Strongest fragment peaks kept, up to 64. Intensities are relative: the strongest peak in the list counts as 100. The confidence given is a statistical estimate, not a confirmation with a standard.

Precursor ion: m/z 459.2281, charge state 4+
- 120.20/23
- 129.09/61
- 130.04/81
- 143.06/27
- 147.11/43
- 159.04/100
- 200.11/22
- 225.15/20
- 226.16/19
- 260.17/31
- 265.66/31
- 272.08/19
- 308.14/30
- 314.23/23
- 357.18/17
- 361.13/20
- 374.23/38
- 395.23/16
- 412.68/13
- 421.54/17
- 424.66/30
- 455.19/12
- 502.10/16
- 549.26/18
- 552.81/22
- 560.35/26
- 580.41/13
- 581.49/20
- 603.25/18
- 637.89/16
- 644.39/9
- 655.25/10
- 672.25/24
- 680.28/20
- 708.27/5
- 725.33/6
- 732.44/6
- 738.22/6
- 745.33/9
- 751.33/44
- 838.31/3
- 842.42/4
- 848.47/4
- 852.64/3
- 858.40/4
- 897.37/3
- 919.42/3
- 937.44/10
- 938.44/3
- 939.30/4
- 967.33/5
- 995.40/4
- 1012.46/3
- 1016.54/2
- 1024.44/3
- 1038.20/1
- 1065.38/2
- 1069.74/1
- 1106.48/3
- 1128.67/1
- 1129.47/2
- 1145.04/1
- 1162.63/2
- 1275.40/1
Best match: AVHSYNPKDFDWNLK
Certainty: 99%
Close rivals: -
PTMs: none
Formula: C85H120N22O24
Monoisotopic mass: 1832.8846 Da
Precursor mass error: -0.7 ppm
Matched intensity: 60%
Cleavages seen: 10 of 14
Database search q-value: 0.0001
From protein: YTH domain-containing family protein (ythdf1.S, A0A974BTF5)
Protein positions: 393-407
Organism: Xenopus laevis
Stretches of unproven order: A1-H3, Y5-N6, P7-K8
Ion assignments:
- 120.20: imm F
- 129.09: y1-H2O
- 130.04: y1-NH3
- 143.06: a2
- 147.11: y1
- 159.04: imm W
- 260.17: y2
- 308.14: b3
- 357.18: y3-NH3
- 374.23: y3
- 395.23: b4
- 560.35: y4
- 580.41: b10 2+
- 637.89: b11 2+
- 644.39: a6
- 655.25: b6-NH3
- 672.25: b6
- 751.33: b7-H2O
- 897.37: b8
- 919.42: y7-H2O
- 937.44: y7
- 938.44: y7 M+1
- 995.40: b9-NH3
- 1012.46: b9
- 1162.63: y9

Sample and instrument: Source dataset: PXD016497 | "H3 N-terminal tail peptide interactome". The sample is from Xenopus laevis. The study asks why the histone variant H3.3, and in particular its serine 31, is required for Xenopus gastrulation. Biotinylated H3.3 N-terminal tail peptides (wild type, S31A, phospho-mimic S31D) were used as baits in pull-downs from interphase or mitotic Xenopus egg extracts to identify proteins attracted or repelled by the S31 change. Conditions of this sample: material: egg extract; extract: biotinylated H3.3 N-terminal tail peptide pull-down, streptavidin beads. The protein sample was treated with trypsin for digestion. Which instrument and fragmentation? Orbitrap Fusion and HCD. The fragment scans are low resolution (about ±0.5 m/z).